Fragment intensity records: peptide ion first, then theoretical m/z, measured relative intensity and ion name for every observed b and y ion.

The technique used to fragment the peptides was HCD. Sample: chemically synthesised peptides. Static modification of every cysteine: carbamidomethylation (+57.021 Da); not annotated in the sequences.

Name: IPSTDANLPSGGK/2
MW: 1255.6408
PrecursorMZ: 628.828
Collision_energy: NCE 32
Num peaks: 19
147.113 11 y1
204.134 3 y2
211.144 10 b2
261.156 6 y3
298.176 3 b3
348.188 6 y4
445.241 57 y5
480.243 1 y10 2+
523.759 1 y11 2+
558.325 9 y6
572.286 100 y12 2+
672.367 11 y7
699.331 9 b7
743.405 13 y8
812.415 2 b8
858.432 15 y9
959.479 21 y10
1046.511 40 y11
1143.564 12 y12

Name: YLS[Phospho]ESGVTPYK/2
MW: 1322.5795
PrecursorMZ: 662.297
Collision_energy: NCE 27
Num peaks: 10
147.113 13 y1
277.155 63 b2
310.176 12 y2
407.229 97 y3
444.153 11 b3
508.277 48 y4
664.366 35 y6
751.398 56 y7
880.441 24 y8
1047.439 100 y9

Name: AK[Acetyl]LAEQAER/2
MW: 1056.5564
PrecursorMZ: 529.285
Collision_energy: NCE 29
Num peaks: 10
175.119 10 y1
242.150 85 b2
355.234 20 b3
375.199 3 y3
426.271 4 b4
493.767 9 y8 2+
503.257 10 y4
632.300 22 y5
703.337 62 y6
816.421 100 y7